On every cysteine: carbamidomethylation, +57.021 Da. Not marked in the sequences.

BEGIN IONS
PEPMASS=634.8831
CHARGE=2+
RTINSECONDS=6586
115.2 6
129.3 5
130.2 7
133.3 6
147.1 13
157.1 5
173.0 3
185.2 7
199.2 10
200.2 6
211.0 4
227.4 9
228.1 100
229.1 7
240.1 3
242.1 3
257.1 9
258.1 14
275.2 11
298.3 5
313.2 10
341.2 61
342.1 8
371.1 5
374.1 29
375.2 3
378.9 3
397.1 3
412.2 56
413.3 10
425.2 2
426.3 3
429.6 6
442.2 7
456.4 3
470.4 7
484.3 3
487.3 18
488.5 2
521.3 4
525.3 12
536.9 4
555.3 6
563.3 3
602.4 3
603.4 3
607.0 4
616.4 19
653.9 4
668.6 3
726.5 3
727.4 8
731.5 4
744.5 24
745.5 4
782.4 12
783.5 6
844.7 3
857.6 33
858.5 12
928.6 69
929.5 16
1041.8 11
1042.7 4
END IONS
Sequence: [Carbamyl]-ALIALQELVQK
Assignment confidence: 0.90
Mods: carbamylation on the N-terminus; Error: +1.3 ppm; Cleavages seen: 9 of 10; Protein match: Outer membrane protein assembly factor BamD (bamD, B7KSD1); Taxon: Methylorubrum extorquens; Measured neutral mass: 1267.752 Da; Order not fixed by the main ion series: A1-L2
Matched peaks:
y1 147.1
b2 228.1
y2-H2O 257.1
y2-NH3 258.1
y2 275.2
a3 313.2
b3 341.2
y3 374.1
y3 isotope 375.2
b4 412.2
b4 isotope 413.3
y4 487.3
y4 isotope 488.5
y9 2+ 521.3
b5 525.3
y5 616.4
y6-H2O 726.5
y6-NH3 727.4
y6 744.5
y6 isotope 745.5
b7 782.4
b7 isotope 783.5
y7 857.6
y7 isotope 858.5
y8 928.6
y8 isotope 929.5
y9 1041.8
y9 isotope 1042.7

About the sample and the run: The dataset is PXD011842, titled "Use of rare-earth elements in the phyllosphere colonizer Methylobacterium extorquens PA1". Source species: Methylorubrum extorquens PA1. Sample conditions: strain: PA1; material: bacterial cells. Digestion: trypsin. Acquisition: HCD on Orbitrap Fusion. Fragment tolerance: 0.5 m/z.